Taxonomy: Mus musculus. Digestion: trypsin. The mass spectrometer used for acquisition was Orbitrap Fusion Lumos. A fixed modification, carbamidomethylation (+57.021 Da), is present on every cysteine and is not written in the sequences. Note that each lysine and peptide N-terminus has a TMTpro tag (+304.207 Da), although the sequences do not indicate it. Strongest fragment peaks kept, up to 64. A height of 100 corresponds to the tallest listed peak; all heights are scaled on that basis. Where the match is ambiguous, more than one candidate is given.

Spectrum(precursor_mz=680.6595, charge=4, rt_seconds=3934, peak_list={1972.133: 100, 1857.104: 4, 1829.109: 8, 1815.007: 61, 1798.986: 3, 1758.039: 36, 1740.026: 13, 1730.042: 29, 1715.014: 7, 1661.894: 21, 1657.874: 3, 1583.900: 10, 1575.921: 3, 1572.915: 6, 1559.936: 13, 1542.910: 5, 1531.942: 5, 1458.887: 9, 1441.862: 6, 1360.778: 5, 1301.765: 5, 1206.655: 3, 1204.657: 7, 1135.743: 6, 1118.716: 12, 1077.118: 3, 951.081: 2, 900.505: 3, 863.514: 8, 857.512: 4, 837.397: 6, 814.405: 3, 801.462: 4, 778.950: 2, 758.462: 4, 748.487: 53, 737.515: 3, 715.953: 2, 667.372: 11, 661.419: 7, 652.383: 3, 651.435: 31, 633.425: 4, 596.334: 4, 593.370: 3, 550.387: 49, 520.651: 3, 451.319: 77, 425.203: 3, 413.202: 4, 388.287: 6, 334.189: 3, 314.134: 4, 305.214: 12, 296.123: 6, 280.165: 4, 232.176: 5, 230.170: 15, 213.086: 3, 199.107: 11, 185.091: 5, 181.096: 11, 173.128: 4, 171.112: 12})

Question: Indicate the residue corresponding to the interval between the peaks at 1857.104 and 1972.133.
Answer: Gap: 115.029 | Match: aspartate (D) | Residue mass: 115.027

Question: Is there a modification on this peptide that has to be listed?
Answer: No.

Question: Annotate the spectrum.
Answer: y1 +K (451.319), y2 +V (550.387), y3 +T (651.435), y4 +P (748.487), y5 +D (863.514), b1 +K (737.515), b4 +LER (1135.743), b7 +PPE (1458.887), b8 +T (1559.936), b8 3+ (520.651), b10 +PT (1758.039), b11 +V (1857.104), b12 +D (1972.133), y3-H2O (633.425), b4-NH3 (1118.716), b7-NH3 (1441.862), b8-NH3 (1542.910), b10-H2O (1740.026), a8 (1531.942), a10 (1730.042), a11 (1829.109), int. TP-CO (171.112), int. TP-H2O (181.096), int. DP-CO (185.091), int. TP (199.107), int. DP (213.086), int. DPT-H2O (296.123), int. DPT (314.134), int. PTVD (413.202), int. PPET (425.203), tag ion (305.214)

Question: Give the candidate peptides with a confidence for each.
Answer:
  KLERPPETPTVDPTVK	0.99

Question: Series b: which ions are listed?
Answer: b1, b4, b7, b8, b10, b11 and b12.

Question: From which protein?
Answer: Chromodomain-helicase-DNA-binding protein 4 (Chd4, Q6PDQ2), residues 689 to 704.

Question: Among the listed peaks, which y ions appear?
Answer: y1, y2, y3, y4 and y5.

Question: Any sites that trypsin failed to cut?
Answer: 1, on the C-terminal side of K1.